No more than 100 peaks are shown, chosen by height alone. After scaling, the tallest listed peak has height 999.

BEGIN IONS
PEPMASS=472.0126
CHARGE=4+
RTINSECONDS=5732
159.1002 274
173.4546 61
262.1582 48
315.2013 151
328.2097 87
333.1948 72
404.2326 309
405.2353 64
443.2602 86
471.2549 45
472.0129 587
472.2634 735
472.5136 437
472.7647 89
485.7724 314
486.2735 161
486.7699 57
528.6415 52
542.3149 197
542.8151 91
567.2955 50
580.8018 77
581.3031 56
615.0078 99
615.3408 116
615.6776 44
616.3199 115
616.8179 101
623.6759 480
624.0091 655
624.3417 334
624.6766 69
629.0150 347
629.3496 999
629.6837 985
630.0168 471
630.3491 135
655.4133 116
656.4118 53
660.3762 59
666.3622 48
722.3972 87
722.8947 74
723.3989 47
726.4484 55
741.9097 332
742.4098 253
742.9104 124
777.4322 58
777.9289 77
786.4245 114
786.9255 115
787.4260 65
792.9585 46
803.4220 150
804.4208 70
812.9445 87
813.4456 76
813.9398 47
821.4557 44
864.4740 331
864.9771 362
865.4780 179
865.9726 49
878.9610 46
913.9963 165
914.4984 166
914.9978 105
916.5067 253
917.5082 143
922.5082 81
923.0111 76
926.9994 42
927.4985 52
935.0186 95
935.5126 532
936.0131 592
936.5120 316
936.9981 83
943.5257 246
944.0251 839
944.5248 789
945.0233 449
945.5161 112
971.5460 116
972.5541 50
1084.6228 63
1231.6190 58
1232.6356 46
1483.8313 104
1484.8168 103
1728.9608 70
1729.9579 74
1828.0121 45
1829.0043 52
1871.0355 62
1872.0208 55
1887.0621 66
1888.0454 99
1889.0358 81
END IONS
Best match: LMAAYVHLM(ox)PALVQRR
Confidence: very strong, 99%
Mods: oxidation on M9; Molecular formula: C84H141N25O20S2; Bond coverage: 12 of 15; Precursor neutral mass: 1884.021 Da
Fragment matches:
159.1002  z1
315.2013  z2
443.2602  z3
655.4133  z5
328.2097  z5^2
726.4484  z6
485.7724  z8^2
542.3149  z9^2
660.3762  z11^2
741.9097  z12^2
777.4322  z13^2
812.9445  z14^2
262.1582  c2
333.1948  c3
404.2326  c4
567.2955  c5
666.3622  c6
803.4220  c7
580.8018  c10^2
1231.6190  c11
722.3972  c13^2
786.4245  c14^2
864.4740  c15^2
971.5460  z8+H
1084.6228  z9+H
472.0129  p^4
629.0150  p^3
405.2353  c4 13C
472.2634  p^4 13C
472.5136  p^4 13C2
472.7647  p^4 13C3
486.2735  z8^2 13C
542.8151  z9^2 13C
581.3031  c10^2 13C
656.4118  z5 13C
722.8947  c13^2 13C
723.3989  c13^2 13C2
742.4098  z12^2 13C
742.9104  z12^2 13C2
777.9289  z13^2 13C
786.9255  c14^2 13C
787.4260  c14^2 13C2
804.4208  c7 13C
813.4456  z14^2 13C
813.9398  z14^2 13C2
864.9771  c15^2 13C
865.4780  c15^2 13C2
865.9726  c15^2 13C3
972.5541  z8+H 13C

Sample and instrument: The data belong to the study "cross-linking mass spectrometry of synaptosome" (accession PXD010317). Sample origin: Mus musculus. Cross-linking mass spectrometry with the MS-cleavable cross-linker DSSO was used to map protein-protein interactions and complex architecture in synaptosome and microsome fractions from mouse hippocampus and cerebellum. Each preparation was fractionated by strong cation exchange and the later, higher-charged fractions were analysed by LC-MS. Conditions of this sample: run type: fraction series; strain: C57BL/6; material: hippocampus; extract: synaptosome fraction; treatment: DSSO cross-linking; fraction: SCX fraction 19. The protease here was trypsin. Spectra from LTQ Orbitrap Elite, fragmentation method ETD.